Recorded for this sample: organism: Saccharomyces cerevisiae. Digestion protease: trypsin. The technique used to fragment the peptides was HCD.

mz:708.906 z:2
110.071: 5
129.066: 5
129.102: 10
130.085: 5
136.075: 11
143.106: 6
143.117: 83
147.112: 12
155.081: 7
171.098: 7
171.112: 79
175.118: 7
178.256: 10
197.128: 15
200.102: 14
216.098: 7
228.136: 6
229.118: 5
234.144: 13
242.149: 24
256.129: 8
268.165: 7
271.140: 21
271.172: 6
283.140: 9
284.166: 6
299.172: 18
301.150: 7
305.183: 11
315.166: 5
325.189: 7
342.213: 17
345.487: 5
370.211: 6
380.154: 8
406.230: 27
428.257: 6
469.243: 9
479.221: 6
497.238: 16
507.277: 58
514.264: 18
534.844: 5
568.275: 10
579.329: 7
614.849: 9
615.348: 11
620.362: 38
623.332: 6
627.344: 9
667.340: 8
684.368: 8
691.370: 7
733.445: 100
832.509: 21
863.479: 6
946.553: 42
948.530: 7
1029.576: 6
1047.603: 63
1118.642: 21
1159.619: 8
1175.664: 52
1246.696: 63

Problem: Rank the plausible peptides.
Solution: {"AVAGATNVLITTASK": "99%"}

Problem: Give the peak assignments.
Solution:
- int. AG, 129.066
- y1-H2O+, 129.102
- y1-NH3+, 130.085
- a2+, 143.117
- y1+, 147.112
- b2+, 171.112
- int. AGA, 200.102
- int. TN, 216.098
- int. VAG, 228.136
- y2+, 234.144
- b3+, 242.149
- b4+, 299.172
- int. AGAT, 301.150
- y3+, 305.183
- int. TNV, 315.166
- a5+, 342.213
- b5+, 370.211
- y4+, 406.230
- y5+, 507.277
- b7-NH3+, 568.275
- y12-H2O++, 579.329
- y13-H2O++, 614.849
- y13-NH3++, 615.348
- y6+, 620.362
- b8-NH3+, 667.340
- b8+, 684.368
- y7+, 733.445
- y8+, 832.509
- y9+, 946.553
- y10+, 1047.603
- y11+, 1118.642
- y12+, 1175.664
- y13+, 1246.696

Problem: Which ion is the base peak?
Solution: m/z 733.445 = y7+; the last 7 residues (LITTASK), charge 1+.

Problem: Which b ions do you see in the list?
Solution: b2, b3, b4, b5 and b8.

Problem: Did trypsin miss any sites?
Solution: No, none.

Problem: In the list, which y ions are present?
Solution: y1, y2, y3, y4, y5, y6, y7, y8, y9, y10, y11, y12 and y13.